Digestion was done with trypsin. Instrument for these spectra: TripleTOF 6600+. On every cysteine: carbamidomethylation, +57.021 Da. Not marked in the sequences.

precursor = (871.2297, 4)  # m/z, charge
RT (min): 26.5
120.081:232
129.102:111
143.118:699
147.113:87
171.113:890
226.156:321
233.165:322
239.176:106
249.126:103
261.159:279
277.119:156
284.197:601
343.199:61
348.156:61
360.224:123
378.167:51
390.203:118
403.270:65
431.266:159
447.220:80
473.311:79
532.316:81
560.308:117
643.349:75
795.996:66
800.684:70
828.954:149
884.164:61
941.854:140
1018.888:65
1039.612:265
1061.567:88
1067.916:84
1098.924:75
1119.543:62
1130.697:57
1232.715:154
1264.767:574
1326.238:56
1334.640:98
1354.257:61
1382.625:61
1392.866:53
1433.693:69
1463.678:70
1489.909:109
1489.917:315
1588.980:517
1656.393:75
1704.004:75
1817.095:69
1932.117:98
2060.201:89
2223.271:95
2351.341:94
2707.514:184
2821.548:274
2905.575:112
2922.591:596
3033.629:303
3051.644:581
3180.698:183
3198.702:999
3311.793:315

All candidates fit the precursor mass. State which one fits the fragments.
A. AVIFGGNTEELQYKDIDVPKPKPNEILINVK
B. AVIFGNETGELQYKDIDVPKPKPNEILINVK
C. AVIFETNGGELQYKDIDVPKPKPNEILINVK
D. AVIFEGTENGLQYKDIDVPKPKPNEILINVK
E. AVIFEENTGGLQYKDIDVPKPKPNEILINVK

C

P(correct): 99%
Annotated peaks: 147.113 y1, 360.224 y3, 473.311 y4, 1039.612 y9, 1264.767 y11, 1392.866 y12, 1489.909 y13, 1588.980 y14, 1704.004 y15, 1817.095 y16, 1932.117 y17, 2060.201 y18, 2223.271 y19, 2351.341 y20, 1232.715 y21²⁺, 884.164 y23³⁺, 2707.514 y24, 1354.257 y24²⁺, 2821.548 y25, 2922.591 y26, 3051.644 y27, 3198.702 y28, 3311.793 y29, 1656.393 y29²⁺, 171.113 b2, 284.197 b3, 431.266 b4, 560.308 b5, 129.102 y1-H2O, 343.199 y3-NH3, 2905.575 y26-NH3, 3033.629 y27-H2O, 3180.698 y28-H2O, 643.349 b6-H2O, 143.118 a2, 403.270 a4, 532.316 a5, 226.156 PK internal, 233.165 IF-CO internal, 249.126 FE-CO internal, 261.159 IF internal, 277.119 FE internal, 378.167 FET internal, 390.203 IFE internal, 120.081 immonium F